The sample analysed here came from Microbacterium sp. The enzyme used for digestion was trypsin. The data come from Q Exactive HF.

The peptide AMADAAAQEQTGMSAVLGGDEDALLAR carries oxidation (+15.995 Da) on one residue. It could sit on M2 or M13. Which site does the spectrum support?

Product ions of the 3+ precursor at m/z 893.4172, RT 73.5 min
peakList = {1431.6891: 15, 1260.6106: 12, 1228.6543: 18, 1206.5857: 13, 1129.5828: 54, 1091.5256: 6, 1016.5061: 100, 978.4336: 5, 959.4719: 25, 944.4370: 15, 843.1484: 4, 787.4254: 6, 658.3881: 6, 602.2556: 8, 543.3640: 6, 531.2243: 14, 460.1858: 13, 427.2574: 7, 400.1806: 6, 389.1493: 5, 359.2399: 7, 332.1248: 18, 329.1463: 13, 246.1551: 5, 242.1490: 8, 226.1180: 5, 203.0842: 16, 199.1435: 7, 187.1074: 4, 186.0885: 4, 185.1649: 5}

The modification is assigned to M13: AMADAAAQEQTGM[Oxidation]SAVLGGDEDALLAR. The signal assigned to b2 at 203.0842, b5 at 460.1858 and b6 at 531.2243 is compatible with M13 and not with M2.

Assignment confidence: 99%
Assigned peaks: {"b2": 203.08, "y2": 246.16, "internal AQE": 329.15, "y3": 359.24, "b4": 389.15, "internal AAQE": 400.18, "b5": 460.19, "b6": 531.22, "y5": 543.36, "b7": 602.26, "y6": 658.39, "y7": 787.43, "y9": 959.47, "y10": 1016.51, "y11": 1129.58, "y12": 1228.65}